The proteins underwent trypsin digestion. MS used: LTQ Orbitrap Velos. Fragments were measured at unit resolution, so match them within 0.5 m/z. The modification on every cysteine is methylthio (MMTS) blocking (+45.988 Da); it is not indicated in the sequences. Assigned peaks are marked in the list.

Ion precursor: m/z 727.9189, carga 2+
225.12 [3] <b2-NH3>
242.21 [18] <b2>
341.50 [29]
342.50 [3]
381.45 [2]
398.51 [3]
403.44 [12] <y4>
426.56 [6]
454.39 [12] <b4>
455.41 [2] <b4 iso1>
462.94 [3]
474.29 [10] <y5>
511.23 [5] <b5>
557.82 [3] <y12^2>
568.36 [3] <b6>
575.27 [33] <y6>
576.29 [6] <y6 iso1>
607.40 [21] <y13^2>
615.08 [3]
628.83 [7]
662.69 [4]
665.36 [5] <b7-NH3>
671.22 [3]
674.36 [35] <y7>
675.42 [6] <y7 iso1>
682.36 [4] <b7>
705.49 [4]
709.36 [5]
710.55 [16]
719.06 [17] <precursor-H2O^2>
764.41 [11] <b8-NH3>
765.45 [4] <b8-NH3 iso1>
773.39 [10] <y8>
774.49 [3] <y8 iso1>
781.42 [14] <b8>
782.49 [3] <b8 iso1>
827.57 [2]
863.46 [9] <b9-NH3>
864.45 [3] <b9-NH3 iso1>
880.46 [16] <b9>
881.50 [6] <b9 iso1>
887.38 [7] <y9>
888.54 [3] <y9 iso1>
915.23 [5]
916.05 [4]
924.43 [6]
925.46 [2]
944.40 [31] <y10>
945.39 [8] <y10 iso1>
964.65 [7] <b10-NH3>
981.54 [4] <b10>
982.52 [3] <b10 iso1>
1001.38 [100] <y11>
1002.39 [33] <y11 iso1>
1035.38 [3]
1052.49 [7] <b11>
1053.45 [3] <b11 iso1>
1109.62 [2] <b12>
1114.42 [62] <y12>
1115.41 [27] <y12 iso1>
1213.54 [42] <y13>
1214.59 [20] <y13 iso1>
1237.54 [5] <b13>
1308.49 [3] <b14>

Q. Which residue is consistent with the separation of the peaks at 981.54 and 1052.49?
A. Difference 70.95, in line with alanine (A) (residue mass 71.04).

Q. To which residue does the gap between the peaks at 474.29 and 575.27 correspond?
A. Between the peaks lies a gap of 100.98, matching threonine (T), for which the residue mass is 101.05.

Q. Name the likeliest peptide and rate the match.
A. LQVIGGNVVTAGQAK, almost certain, 99%

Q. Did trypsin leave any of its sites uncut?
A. It has none.